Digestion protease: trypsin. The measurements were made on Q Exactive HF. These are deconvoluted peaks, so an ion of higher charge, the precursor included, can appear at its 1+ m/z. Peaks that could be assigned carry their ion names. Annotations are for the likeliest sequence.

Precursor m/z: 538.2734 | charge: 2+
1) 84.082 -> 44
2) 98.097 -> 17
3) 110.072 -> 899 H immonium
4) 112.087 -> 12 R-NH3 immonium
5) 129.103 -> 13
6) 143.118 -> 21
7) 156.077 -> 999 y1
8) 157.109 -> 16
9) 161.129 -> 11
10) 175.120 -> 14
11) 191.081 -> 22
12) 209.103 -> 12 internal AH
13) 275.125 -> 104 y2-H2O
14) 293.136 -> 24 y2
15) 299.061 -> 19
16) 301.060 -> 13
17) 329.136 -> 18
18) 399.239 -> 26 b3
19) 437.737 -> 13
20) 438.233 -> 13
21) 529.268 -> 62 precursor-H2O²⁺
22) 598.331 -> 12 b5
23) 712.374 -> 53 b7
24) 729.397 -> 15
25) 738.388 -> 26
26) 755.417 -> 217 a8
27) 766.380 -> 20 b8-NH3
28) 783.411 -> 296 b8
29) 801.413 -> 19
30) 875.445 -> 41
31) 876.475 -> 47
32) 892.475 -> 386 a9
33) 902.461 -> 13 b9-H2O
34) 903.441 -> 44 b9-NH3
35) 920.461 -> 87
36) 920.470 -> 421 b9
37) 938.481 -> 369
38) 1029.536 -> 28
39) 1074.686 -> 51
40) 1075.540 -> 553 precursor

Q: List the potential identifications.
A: {"RLEAQGGAHH": 0.99}